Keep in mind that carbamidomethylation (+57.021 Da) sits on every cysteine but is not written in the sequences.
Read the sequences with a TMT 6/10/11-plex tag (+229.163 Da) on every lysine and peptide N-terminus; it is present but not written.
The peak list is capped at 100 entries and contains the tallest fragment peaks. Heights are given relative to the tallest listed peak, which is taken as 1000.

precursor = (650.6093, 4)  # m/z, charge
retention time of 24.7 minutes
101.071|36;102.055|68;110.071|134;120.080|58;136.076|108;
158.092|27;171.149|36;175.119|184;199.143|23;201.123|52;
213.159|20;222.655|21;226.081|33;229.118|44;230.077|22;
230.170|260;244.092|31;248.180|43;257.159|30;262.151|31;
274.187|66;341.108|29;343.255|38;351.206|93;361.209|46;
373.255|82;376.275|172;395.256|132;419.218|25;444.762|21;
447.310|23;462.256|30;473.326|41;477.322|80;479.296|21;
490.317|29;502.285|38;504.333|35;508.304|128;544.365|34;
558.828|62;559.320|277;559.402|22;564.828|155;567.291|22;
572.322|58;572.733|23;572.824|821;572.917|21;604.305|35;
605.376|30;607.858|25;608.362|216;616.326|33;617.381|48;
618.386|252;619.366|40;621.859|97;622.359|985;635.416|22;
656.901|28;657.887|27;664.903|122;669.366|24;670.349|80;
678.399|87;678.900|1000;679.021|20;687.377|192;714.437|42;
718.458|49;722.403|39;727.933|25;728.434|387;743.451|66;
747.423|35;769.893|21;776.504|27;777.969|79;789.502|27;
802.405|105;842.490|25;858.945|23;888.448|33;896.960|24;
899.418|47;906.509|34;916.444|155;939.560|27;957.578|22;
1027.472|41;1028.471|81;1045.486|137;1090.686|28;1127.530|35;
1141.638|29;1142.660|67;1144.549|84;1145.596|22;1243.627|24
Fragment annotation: 101.071 is immonium Q, 102.055 is immonium E, 158.092 is y1-NH3, 171.149 is internal VV-CO, 175.119 is y1, 199.143 is internal VV, 201.123 is internal EV-CO, 213.159 is internal VL, 226.081 is internal EN-H2O, 229.118 is internal EV, 230.077 is internal ND, 230.170 is intact tag, 244.092 is internal EN, 257.159 is y2-NH3, 274.187 is y2, 361.209 is b1, 373.255 is y3, 395.256 is b3++, 508.304 is b5++, 559.320 is y5, 572.824 is b6++, 622.359 is b7++, 669.366 is y6-H2O, 670.349 is y6-NH3, 678.900 is b8++, 687.377 is y6, 728.434 is b9++, 777.969 is b10++, 789.502 is b3, 802.405 is y7, 842.490 is b11++, 896.960 is y16-H2O++, 899.418 is y8-NH3, 916.444 is y8, 1027.472 is y9-H2O, 1028.471 is y9-NH3, 1045.486 is y9, 1127.530 is y10-NH3, 1144.549 is y10, 1243.627 is y11
Match: MAKPEEVLVVENDQGEVVR - 99%
Chemical formula: C107[13C]8H193N27[15N]2O36S
Monoisotopic mass: 2598.4093 Da
Precursor error: -0.5 ppm
Explained intensity: 65%
Bonds covered: 15 of 18
Organism: Gallus gallus
Residues whose order the peaks leave open: A2-K3, P4-E5, G15-E16

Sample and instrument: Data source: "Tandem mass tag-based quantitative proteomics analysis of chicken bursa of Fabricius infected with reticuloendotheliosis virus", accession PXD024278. The sample analysed here came from Gallus gallus. Digestion: trypsin. These are HCD spectra acquired on Q Exactive Plus.